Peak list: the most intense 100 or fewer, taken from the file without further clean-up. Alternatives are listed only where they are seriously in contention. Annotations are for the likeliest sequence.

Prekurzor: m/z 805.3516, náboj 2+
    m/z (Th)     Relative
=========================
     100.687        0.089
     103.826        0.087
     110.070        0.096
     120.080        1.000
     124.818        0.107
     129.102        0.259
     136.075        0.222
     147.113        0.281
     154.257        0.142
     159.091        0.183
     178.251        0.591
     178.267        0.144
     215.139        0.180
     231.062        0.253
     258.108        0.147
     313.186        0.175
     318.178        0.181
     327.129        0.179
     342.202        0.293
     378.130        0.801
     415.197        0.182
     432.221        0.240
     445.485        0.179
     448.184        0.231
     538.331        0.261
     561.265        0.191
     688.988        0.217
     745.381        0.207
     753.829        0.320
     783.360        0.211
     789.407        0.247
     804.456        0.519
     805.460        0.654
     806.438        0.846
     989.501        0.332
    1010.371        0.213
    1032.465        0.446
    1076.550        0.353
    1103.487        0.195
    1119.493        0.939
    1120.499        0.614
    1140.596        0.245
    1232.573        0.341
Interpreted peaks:
- 147.113: y1 +K
- 318.178: y3 +NG
- 432.221: y4 +N
- 561.265: y5 +E
- 1032.465: y9
- 1119.493: y10 +S
- 1232.573: y11 +L
- 231.062: b2 +DD
- 378.130: b3 +F
- 129.102: y1-H2O
- 415.197: y4-NH3
- 258.108: int(QE)
- 120.080: imm F
- 1120.499: y10 M+1
Sequence: DDFLSDLDQENNGK
Estimated probability: 0.99
Molecular formula: C66H100N18O29
Explained intensity: 43%
Order not fixed by the main ion series: D6-Q9, N12-G13

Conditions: Proteolytic enzyme: trypsin. Fragmentation by HCD.